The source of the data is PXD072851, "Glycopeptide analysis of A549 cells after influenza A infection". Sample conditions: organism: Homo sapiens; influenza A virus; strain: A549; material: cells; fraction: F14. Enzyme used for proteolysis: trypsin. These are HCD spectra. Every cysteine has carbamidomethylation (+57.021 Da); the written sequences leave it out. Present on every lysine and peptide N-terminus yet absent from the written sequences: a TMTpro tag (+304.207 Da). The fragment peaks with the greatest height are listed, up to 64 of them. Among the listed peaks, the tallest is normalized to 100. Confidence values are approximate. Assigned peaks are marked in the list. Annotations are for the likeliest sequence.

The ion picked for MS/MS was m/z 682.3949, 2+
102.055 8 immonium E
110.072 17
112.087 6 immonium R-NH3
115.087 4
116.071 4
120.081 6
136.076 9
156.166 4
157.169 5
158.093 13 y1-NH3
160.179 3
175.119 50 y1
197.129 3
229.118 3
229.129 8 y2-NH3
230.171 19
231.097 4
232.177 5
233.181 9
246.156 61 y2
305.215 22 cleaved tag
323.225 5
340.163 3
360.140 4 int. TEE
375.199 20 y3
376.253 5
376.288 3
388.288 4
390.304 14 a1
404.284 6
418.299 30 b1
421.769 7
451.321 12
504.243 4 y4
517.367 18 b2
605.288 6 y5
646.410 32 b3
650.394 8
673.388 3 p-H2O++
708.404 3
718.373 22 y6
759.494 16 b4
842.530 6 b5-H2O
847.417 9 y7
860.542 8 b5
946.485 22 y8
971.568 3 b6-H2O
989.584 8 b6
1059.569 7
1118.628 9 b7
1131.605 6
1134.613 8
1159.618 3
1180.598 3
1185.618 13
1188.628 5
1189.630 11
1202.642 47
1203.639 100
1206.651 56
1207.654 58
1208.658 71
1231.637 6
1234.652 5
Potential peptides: {"LVELTEEAR": "99%"}
Formula: C53[13C]7H103N13[15N]2O20 | Matched intensity: 42% | Backbone bonds with an ion: 8 of 8 | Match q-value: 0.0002 | Source protein: Selenocysteine insertion sequence-binding protein 2-like (SECISBP2L, Q93073) | Species: Homo sapiens | Neutral mass: 1362.775 Da | Order not fixed by the main ion series: none